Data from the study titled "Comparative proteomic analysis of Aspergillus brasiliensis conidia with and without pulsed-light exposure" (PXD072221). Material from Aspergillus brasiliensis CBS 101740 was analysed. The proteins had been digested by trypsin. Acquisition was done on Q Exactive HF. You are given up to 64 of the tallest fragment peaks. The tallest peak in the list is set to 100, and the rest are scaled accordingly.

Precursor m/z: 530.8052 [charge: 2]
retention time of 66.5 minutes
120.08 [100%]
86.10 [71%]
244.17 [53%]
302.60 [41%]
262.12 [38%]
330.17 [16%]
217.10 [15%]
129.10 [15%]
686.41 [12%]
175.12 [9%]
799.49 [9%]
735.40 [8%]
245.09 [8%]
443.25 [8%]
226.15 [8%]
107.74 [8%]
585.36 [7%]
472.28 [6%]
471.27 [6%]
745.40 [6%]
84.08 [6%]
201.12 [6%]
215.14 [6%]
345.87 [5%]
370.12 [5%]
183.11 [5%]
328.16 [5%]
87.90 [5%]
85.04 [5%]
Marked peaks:
y2 +PK	244.17
y4 +DI	472.28
y5 +L	585.36
y6 +T	686.41
y7 +I	799.49
b2 +FN	262.12
y1-18	129.10
y2-18	226.15
b2-17	245.09
internal-IT	215.14
internal-TLD	330.17
internal-ITLD	443.25
Imm-K-17	84.08
Imm-L/I	86.10
Imm-F	120.08
Ranked matches:
1. FNITLDIPK (high, 99%)
Molecular formula: C50H81N11O14 | Mass error: -0.6 ppm | Intensity explained: 74% | Cleavages seen: 5 of 8 | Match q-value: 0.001 | From protein: K Homology domain-containing protein (ASPBRDRAFT_249788, A0A1L9V1Q4) | Observed mass: 1059.596 Da | Residues whose order the peaks leave open: F1-N2, D6-I7, P8-K9